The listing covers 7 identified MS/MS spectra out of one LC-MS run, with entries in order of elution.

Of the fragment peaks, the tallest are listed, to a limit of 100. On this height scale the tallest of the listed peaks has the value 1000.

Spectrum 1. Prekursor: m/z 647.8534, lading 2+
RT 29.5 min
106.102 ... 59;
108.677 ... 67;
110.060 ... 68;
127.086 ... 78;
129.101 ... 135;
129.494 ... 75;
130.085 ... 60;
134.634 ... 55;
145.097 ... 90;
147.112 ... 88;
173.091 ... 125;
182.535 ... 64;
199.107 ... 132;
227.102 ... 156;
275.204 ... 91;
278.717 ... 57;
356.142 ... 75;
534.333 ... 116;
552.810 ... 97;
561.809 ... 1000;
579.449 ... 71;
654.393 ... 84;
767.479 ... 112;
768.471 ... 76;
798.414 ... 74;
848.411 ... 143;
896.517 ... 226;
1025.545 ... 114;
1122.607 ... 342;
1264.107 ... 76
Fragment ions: y1+ = 147.11; y2+ = 275.20; y5+ = 654.39; y6+ = 767.48; y7+ = 896.52; y8+ = 1025.55; y9+ = 1122.61; y9++ = 561.81; b2+ = 173.09; y1-H2O+ = 129.10; y1-NH3+ = 130.09; y9-H2O++ = 552.81; a2+ = 145.10; internal TP = 199.11; internal PE = 227.10; internal PEE = 356.14
Top candidate: ATPEEIEHLKK [very high, 99%]
Monoisotopic mass: 1293.6929 Da | Bonds covered: 7 of 10

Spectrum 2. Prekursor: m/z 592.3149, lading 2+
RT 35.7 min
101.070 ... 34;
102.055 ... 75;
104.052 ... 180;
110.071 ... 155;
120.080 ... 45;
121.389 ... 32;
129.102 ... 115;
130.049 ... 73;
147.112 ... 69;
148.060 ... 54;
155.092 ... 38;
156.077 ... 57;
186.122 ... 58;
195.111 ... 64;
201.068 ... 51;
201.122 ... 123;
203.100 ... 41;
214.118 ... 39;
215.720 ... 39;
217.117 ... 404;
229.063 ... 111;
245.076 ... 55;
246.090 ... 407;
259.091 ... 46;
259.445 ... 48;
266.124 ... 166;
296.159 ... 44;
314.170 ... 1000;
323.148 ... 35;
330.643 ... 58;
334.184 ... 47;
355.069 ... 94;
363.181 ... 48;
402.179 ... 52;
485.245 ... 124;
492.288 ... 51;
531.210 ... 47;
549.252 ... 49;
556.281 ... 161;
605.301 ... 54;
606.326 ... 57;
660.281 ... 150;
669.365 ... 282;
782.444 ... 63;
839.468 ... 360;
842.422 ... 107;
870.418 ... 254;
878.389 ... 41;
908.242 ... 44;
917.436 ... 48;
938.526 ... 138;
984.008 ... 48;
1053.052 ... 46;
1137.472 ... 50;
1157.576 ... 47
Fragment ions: y1+ = 147.11; y4+ = 485.25; y5+ = 556.28; y6+ = 669.37; y7+ = 782.44; y8+ = 839.47; b2+ = 246.09; b4+ = 402.18; y1-H2O+ = 129.10; y2-NH3+ = 217.12; b2-NH3+ = 229.06; internal NV-CO = 186.12; internal NV = 214.12; internal AHN = 323.15; imm M = 104.05; imm H = 110.07
Top candidate: MNVGIIAHNSK [very high, 99%]
Monoisotopic mass: 1182.6179 Da | Bonds covered: 7 of 10

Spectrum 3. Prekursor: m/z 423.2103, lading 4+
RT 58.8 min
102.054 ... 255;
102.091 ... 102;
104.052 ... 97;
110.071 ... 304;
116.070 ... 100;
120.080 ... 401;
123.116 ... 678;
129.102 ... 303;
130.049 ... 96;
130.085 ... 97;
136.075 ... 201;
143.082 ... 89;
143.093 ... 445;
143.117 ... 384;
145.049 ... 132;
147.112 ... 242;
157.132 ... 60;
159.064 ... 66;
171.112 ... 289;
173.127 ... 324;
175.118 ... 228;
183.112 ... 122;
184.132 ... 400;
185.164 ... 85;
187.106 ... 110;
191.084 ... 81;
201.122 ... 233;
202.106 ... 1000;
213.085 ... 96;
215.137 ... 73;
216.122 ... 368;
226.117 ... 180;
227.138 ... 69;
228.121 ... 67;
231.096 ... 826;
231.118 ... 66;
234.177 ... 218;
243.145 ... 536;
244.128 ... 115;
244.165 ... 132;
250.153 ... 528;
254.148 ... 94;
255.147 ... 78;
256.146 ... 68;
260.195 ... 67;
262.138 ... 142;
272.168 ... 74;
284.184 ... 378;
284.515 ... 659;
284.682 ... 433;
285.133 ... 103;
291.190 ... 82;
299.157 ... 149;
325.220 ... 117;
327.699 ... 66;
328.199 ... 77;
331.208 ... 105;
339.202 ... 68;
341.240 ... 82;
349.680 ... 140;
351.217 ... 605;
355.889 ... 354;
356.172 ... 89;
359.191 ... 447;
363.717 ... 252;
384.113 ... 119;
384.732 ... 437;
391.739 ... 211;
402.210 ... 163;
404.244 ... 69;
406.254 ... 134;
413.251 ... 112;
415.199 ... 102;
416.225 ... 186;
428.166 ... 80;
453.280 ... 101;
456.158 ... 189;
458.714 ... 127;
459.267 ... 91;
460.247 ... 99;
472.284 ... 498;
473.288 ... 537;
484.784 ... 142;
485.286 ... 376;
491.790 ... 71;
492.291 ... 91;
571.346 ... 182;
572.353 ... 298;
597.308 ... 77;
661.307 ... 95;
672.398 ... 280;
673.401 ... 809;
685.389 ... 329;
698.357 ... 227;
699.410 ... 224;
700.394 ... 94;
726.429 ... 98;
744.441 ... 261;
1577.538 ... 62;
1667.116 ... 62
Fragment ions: y1+ = 175.12; y3+ = 331.21; y4+ = 460.25; y5+ = 597.31; y5++ = 299.16; y6+ = 698.36; y6++ = 349.68; y7++ = 415.20; y8++ = 458.71; b3+ = 356.17; b6+ = 661.31; imm E = 102.05; imm M = 104.05; imm H = 110.07; imm F = 120.08
Top candidate: AFHFGTLSMTHEGVR [high, 90%]
Monoisotopic mass: 1688.8093 Da | Bonds covered: 9 of 14

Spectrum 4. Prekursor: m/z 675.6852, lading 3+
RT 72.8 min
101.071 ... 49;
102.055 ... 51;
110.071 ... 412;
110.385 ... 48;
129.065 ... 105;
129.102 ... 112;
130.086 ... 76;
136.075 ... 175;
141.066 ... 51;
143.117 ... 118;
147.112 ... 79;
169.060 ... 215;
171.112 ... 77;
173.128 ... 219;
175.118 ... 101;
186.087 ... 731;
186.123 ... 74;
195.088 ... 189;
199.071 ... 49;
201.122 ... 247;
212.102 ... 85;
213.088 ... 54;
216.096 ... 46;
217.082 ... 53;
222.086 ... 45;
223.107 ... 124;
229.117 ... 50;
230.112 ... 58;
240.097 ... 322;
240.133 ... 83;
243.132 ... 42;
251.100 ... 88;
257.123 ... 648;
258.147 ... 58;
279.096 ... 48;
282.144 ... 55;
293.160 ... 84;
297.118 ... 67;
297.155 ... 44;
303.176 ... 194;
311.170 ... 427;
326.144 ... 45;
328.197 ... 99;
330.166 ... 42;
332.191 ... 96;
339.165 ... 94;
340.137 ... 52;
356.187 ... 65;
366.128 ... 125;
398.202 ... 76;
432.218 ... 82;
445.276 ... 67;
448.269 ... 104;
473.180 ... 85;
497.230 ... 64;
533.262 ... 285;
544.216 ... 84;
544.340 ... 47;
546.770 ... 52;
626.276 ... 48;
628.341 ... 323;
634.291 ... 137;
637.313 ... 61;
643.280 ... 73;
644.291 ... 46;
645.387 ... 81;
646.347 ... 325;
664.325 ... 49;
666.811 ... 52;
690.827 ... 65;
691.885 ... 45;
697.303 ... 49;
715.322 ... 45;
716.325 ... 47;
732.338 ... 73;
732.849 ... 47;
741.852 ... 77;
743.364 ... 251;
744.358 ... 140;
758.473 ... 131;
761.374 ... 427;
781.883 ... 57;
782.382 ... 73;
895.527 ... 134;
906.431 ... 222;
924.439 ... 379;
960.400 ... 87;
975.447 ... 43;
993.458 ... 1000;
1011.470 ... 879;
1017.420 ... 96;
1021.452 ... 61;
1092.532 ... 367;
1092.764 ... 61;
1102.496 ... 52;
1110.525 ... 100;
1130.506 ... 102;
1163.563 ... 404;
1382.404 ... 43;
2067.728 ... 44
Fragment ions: y1+ = 147.11; y3+ = 332.19; y4+ = 445.28; y5+ = 544.34; y6+ = 645.39; y7+ = 758.47; y8+ = 895.53; y8++ = 448.27; y13++ = 691.89; b2+ = 195.09; b4+ = 473.18; b5+ = 544.22; b6+ = 643.28; b9+ = 960.40; b10+ = 1017.42; b11+ = 1130.51; b12++ = 634.29; b13++ = 690.83; y1-H2O+ = 129.10; y1-NH3+ = 130.09; y2-NH3+ = 258.15; b3-H2O+ = 340.14; b14-H2O++ = 732.34; b15-H2O++ = 781.88; imm Q = 101.07; imm H = 110.07; imm Y = 136.08; b15-H2O++ 13C = 782.38
Top candidate: HGYDAVTTDGIHLTVLGQK [very high, 99%]
Monoisotopic mass: 2024.0327 Da | Bonds covered: 13 of 18

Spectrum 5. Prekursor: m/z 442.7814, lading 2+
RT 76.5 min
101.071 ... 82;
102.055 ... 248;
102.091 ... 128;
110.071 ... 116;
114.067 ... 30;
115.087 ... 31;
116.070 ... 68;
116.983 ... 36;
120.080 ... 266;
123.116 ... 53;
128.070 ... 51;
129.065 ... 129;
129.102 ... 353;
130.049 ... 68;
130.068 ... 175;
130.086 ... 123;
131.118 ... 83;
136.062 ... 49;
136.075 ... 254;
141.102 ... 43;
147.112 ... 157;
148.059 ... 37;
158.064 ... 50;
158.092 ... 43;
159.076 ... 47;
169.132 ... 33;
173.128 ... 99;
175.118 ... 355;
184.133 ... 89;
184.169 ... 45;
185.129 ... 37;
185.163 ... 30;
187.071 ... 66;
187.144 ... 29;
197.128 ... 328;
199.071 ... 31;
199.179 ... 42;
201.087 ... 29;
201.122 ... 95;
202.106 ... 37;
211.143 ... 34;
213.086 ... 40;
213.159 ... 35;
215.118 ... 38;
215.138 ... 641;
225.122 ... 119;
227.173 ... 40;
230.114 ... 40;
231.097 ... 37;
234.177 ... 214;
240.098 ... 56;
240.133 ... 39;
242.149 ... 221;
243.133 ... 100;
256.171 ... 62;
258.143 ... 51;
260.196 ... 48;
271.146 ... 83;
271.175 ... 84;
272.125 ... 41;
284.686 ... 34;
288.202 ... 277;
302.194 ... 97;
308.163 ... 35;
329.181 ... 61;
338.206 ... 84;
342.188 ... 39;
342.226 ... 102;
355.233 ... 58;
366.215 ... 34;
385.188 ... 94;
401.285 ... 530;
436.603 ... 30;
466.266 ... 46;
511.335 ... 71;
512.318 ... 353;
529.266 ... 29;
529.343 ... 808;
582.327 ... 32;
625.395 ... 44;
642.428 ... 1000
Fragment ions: y1+ = 175.12; y2+ = 288.20; y3+ = 401.29; y4+ = 529.34; y5+ = 642.43; b2+ = 243.13; y1-NH3+ = 158.09; y2-NH3+ = 271.18; y4-H2O+ = 511.34; y4-NH3+ = 512.32; y5-NH3+ = 625.40; b2-H2O+ = 225.12; b3-H2O+ = 338.21; b4-H2O+ = 466.27; a1+ = 102.06; a2+ = 215.14; internal IL-CO = 199.18; internal IL = 227.17; internal LQ = 242.15; internal ILQ = 355.23; imm Q = 101.07
Top candidate: EILQILR [high, 95%]
Monoisotopic mass: 883.5491 Da | Bonds covered: 5 of 6

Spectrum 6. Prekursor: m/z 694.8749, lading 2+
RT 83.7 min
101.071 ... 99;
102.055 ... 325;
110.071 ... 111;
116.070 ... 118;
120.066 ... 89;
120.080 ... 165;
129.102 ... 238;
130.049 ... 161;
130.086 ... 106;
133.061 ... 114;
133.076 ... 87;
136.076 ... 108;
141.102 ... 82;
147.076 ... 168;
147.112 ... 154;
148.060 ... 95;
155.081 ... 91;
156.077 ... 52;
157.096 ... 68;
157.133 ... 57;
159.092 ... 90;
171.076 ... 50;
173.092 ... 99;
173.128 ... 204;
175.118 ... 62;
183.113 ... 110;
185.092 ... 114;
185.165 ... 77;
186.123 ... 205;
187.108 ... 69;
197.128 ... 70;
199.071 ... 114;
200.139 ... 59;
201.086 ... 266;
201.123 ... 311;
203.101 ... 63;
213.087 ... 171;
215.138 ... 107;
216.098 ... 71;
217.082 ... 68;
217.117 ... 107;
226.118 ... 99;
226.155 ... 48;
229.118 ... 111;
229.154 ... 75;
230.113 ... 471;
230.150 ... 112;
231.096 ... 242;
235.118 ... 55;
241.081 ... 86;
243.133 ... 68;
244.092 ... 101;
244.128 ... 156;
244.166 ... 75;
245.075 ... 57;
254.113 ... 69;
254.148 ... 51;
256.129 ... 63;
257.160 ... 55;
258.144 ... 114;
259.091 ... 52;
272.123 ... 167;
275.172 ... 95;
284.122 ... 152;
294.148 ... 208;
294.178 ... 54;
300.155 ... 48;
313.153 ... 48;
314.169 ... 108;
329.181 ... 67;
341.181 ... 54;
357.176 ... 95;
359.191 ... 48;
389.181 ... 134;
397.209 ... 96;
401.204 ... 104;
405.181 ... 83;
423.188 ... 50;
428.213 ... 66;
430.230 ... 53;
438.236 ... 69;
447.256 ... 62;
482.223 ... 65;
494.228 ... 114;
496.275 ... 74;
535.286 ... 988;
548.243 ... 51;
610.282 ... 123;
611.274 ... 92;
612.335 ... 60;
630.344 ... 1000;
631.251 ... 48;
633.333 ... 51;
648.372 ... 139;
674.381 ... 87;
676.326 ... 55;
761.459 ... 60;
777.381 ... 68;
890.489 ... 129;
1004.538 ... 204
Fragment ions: y1+ = 147.11; y2+ = 275.17; y3+ = 438.24; y4+ = 535.29; y5+ = 648.37; y6+ = 761.46; y7+ = 890.49; y8+ = 1004.54; y11++ = 630.34; b2+ = 201.09; b3+ = 272.12; y1-H2O+ = 129.10; y1-NH3+ = 130.09; y2-H2O+ = 257.16; y2-NH3+ = 258.14; b3-H2O+ = 254.11; b5-NH3+ = 482.22; b6-H2O+ = 610.28; b6-NH3+ = 611.27; a1+ = 102.06; a2+ = 173.09; a3+ = 244.13; internal LNE = 357.18; internal PYQ = 389.18; internal ALNE = 428.21; imm Q = 101.07; imm Y = 136.08
Top candidate: EAALNELIPYQK [very high, 99%]
Monoisotopic mass: 1387.7347 Da | Bonds covered: 11 of 11

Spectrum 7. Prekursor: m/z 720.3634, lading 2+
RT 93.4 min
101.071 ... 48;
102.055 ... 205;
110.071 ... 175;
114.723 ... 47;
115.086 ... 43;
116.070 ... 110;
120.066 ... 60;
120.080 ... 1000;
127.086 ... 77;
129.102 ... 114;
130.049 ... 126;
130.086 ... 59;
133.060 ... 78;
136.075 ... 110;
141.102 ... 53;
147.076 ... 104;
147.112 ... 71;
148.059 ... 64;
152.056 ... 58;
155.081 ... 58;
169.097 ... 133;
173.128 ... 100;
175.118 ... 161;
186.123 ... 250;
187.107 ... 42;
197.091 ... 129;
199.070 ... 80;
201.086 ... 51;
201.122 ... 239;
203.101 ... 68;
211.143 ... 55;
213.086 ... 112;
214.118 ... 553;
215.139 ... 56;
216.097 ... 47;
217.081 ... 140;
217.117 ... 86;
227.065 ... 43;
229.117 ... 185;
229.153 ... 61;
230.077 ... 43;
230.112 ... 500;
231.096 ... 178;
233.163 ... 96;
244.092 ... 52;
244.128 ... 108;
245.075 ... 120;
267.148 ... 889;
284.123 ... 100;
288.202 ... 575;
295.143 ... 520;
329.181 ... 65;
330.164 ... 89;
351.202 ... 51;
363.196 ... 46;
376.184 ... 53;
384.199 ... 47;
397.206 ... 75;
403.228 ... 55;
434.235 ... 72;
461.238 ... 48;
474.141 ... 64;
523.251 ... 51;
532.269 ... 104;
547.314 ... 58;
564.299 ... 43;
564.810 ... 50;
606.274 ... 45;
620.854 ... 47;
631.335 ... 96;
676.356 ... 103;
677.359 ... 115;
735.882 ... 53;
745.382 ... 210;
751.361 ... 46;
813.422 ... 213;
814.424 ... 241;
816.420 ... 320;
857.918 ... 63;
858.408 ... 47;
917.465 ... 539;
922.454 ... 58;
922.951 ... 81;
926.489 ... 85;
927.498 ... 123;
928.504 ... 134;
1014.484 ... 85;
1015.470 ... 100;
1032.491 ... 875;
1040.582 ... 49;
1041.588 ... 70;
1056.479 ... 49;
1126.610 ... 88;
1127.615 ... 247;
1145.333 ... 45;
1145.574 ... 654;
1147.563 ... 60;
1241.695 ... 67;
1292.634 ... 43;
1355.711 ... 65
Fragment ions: y1+ = 175.12; y2+ = 288.20; y3+ = 403.23; y4+ = 532.27; y5+ = 631.34; y6+ = 745.38; y7+ = 816.42; y8+ = 917.47; y9+ = 1032.49; y10+ = 1145.57; y11+ = 1292.63; b2+ = 295.14; b4+ = 523.25; y9-H2O+ = 1014.48; y9-NH3+ = 1015.47; a2+ = 267.15; internal NV-CO = 186.12; internal DT-H2O = 199.07; internal ID-CO = 201.12; internal NV = 214.12; internal DT = 217.08; internal ED-H2O = 227.07; internal ID = 229.12; internal ED = 245.08; internal IDT = 330.16; internal FID = 376.18; imm E = 102.06; imm F = 120.08
Top candidate: FFIDTANVEDIR [very high, 99%]
Monoisotopic mass: 1438.7092 Da | Bonds covered: 11 of 11

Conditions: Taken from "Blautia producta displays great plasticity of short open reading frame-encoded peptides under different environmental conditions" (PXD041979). Species of origin: Blautia producta ATCC 27340 = DSM 2950. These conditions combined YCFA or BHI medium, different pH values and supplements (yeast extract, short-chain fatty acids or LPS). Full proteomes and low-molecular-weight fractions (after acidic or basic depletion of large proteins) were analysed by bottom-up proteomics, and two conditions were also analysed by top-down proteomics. Sample details: strain: DSM 2950; genome: CP039126; material: cells; time: exponential phase; medium: YCFA; extract: low-molecular-weight fraction, basic depletion (ACN/TEAB). The proteins underwent trypsin digestion. MS/MS fragmentation: HCD.